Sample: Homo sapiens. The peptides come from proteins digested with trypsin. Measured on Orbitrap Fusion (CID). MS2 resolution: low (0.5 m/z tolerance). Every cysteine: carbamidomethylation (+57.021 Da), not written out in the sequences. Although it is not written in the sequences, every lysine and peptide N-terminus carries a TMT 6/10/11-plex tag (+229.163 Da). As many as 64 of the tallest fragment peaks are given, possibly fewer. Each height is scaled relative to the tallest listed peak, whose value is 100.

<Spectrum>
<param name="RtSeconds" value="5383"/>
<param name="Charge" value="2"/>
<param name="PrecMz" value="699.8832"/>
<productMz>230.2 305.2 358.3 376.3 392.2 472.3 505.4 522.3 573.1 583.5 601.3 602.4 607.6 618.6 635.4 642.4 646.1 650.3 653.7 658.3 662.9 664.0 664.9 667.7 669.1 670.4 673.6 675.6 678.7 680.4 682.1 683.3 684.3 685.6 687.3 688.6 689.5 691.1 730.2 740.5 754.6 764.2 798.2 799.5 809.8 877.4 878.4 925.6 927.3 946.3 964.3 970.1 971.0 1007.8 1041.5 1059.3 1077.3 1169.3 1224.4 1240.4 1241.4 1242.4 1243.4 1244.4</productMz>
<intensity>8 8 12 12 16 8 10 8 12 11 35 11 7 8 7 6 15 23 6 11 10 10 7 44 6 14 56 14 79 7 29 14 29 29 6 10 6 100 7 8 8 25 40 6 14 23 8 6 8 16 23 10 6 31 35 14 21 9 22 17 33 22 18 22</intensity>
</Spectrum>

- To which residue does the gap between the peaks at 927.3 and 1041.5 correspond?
  The interval measures 114.2 and matches asparagine (N), residue mass 114.0.

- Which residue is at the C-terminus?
  R (arginine).

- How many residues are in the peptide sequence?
  9 residues in total.

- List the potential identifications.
  #1 QNEYLSLFR (confidence 0.99)

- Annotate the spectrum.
  691.1 [precursor-H2O++] | 798.2 [y6] | 601.3 [b3] | 1041.5 [y8] | 764.2 [b4] | 964.3 [b6] | 877.4 [b5] | 1224.4 [b8] | 1077.3 [b7] | 946.3 [b6-H2O] | 573.1 [a3] | 602.4 [b3 isotope] | 927.3 [y7] | 522.3 [y4] | 472.3 [b2] | 878.4 [b5 isotope] | 635.4 [y5]